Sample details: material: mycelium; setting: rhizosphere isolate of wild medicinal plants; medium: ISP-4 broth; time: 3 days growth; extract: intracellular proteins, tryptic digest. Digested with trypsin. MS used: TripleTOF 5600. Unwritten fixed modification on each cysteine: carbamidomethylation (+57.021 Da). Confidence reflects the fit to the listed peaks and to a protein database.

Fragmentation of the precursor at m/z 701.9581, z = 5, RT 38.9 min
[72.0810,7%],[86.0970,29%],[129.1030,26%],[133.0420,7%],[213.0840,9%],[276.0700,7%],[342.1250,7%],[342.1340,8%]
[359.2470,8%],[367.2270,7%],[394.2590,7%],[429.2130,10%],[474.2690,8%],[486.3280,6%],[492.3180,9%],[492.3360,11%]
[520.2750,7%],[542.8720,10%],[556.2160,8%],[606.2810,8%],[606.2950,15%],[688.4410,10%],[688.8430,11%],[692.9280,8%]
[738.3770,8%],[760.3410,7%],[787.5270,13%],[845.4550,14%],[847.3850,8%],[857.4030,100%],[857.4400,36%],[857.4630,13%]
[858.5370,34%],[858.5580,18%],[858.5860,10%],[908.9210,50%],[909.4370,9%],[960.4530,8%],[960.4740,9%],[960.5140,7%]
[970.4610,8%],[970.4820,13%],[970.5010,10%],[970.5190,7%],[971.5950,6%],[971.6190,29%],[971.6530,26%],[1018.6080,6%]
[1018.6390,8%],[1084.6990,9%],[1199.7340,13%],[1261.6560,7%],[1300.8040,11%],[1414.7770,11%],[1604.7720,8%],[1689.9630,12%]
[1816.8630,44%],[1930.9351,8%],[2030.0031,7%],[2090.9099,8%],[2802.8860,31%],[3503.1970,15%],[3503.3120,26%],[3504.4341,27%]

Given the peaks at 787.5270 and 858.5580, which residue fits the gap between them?
The separation is 71.0310, consistent with alanine (A) at residue mass 71.0371.

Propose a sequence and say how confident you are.
KLHIPVVAILDTNCDPDEVDYKIPGNDDAIR
ID confidence: 0.99

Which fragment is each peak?
857.4030 = y8 | 1816.8630 = y16 | 86.0970 = imm. L/I | 971.6530 = b9 | 858.5580 = b8 | 606.2950 = y16 3+ | 845.4550 = b15 2+ | 1199.7340 = b11 | 787.5270 = b7 | 688.8430 = y12 2+ | 492.3360 = b4 | 1300.8040 = b12 | 688.4410 = b6 | 429.2130 = y8 2+ | 542.8720 = b10 2+ | 970.5010 = y9 | 474.2690 = y4 | 1604.7720 = y14 | 738.3770 = y13 2+ | 359.2470 = y3 | 520.2750 = int. DYKI | 394.2590 = b7 2+ | 72.0810 = imm. V | 133.0420 = imm. C(cam) | 1261.6560 = y11 | 486.3280 = b9 2+

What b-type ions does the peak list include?
b4, b6, b7, b8, b9, b10, b11, b12 and b15.